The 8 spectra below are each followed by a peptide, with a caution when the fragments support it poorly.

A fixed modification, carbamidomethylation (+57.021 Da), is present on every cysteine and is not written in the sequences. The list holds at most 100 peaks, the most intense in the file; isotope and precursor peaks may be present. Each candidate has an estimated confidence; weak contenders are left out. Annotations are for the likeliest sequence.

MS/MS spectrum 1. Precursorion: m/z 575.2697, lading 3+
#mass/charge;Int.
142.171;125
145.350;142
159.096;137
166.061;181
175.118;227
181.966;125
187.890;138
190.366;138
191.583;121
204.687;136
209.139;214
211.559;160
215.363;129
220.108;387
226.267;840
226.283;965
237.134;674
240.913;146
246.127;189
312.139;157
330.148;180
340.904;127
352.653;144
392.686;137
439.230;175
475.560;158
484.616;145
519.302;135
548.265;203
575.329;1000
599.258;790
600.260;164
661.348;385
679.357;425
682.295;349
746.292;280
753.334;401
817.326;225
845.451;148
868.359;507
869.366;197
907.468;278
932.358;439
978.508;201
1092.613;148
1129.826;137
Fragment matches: 175.118 is y1; 439.230 is y3; 599.258 is y4; 746.292 is y5; 817.326 is y6; 932.358 is y7; 237.134 is b2; 679.357 is b6; 907.468 is b8; 978.508 is b9; 682.295 is y5-CH4SO; 753.334 is y6-CH4SO; 868.359 is y7-CH4SO; 548.265 is b5-H2O; 661.348 is b6-H2O; 209.139 is a2; 312.139 is int PMT-H2O; 330.148 is int PMT; 600.260 is y4 isotope; 869.366 is y7-CH4SO isotope
Ranked matches:
#1 VHPMTLLDAM(ox)CTYR (prob. 99%)
Modifications: oxidation on M10
Formula: C73H118N20O22S3
Calculated monoisotopic mass: 1722.7892 Da
Error: -1.1 ppm
Bonds covered: 8 of 13
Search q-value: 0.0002

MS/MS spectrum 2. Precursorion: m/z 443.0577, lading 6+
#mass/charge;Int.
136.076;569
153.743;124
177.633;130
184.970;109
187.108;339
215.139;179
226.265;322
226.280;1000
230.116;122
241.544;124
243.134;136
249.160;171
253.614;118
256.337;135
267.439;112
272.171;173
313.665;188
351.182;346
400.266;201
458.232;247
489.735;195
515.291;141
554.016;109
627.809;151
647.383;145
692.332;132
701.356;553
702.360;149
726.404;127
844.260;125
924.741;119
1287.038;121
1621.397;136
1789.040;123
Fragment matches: 272.171 is y2; 400.266 is y3; 515.291 is y4; 701.356 is y6; 351.182 is y6^2+; 458.232 is y8^2+; 489.735 is b9^2+; 627.809 is b11^2+; 313.665 is y5-H2O^2+; 136.076 is immonium Y; 702.360 is y6 isotope
Ranked matches:
#1 IDKHPNADSLYLEEIDVGEDKPR (prob. 90%)
Modifications: none
Formula: C115H181N31O41
Calculated monoisotopic mass: 2652.3031 Da
Error: -0.2 ppm
Bonds covered: 7 of 22
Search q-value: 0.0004
Protein match: tRNA-binding domain-containing protein (CHLRE_03g145967v5, A0A2K3DVD7)
Protein positions: 296-318

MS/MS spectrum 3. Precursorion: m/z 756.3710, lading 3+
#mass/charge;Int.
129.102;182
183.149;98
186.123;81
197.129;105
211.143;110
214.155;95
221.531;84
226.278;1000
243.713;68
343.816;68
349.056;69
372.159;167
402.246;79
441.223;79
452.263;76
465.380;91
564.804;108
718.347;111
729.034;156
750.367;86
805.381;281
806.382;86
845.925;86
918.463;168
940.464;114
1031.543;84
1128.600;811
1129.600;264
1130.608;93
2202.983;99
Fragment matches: 402.246 is y3; 718.347 is y6; 805.381 is y7; 918.463 is y8; 1031.543 is y9; 1128.600 is y10; 564.804 is y10^2+; 845.925 is y15^2+; 372.159 is b3-NH3; 214.155 is a2; 750.367 is prec-H2O^3+; 183.149 is int PL-CO; 186.123 is int GK; 211.143 is int PL; 806.382 is y7 isotope; 1129.600 is y10 isotope; 1130.608 is y10 2nd isotope
Ranked matches:
#1 QLM(ox)STTM(ox)EGKPLLSNSDNLR (prob. 90%)
Modifications: oxidation on M3 and oxidation on M7
Formula: C92H159N27O35S2
Calculated monoisotopic mass: 2266.0933 Da
Error: -1.0 ppm
Bonds covered: 7 of 19
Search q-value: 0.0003
Protein match: DNA-directed RNA polymerase subunit alpha (rpoA, Q8HUH2)
Protein positions: 210-229

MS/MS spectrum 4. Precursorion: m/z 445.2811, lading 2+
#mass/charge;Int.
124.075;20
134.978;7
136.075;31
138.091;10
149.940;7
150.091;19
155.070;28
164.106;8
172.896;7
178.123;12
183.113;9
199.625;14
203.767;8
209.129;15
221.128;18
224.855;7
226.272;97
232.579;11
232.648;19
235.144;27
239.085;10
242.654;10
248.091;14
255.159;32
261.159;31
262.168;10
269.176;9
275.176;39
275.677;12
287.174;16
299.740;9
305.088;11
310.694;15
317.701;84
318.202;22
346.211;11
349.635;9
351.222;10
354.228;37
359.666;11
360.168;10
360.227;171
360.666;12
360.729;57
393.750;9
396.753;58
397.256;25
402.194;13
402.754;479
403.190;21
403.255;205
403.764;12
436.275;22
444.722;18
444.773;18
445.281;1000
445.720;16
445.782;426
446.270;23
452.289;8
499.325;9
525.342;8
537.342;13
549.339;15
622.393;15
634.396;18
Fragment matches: -
Ranked matches: not identified

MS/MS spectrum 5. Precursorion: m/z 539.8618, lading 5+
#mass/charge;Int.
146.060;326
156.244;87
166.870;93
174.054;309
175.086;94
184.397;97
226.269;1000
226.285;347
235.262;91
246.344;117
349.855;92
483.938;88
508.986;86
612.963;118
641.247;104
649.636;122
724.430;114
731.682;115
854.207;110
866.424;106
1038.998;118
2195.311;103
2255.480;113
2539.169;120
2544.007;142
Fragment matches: -
Ranked matches: not identified

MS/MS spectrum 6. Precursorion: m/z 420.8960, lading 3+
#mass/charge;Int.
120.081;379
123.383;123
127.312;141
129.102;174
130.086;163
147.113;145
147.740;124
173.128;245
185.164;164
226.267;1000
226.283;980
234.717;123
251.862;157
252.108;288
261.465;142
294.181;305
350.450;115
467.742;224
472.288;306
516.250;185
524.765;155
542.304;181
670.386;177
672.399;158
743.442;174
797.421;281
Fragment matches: -
Ranked matches: no confident match

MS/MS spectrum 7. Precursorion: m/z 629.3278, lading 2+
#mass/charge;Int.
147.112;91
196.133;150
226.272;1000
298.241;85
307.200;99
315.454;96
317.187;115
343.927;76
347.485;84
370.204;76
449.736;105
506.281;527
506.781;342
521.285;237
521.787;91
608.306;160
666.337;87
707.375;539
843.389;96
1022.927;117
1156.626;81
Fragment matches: -
Ranked matches: no confident match

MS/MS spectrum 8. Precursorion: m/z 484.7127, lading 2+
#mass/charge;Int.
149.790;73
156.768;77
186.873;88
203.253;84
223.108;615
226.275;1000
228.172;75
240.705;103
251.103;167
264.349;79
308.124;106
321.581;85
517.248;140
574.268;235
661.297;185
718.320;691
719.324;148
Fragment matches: -
Ranked matches: no peptide assigned

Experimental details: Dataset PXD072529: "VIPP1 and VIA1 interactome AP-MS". The study's record names Synechocystis sp. PCC 6803 and Chlamydomonas reinhardtii. The study identifies interaction partners of the chloroplast protein VIA1 and the thylakoid remodelling factor VIPP1, using FLAG and anti-VIPP1 co-immunoprecipitation with mass spectrometry in Chlamydomonas reinhardtii under standard and high light, in wild type and via1 backgrounds, with bead-only or untagged controls. A FLAG IP of a tagged VIA1 ortholog in Synechocystis sp. PCC 6803 tests conservation. Proteins were cut into peptides with trypsin. Precursor fragmentation: HCD.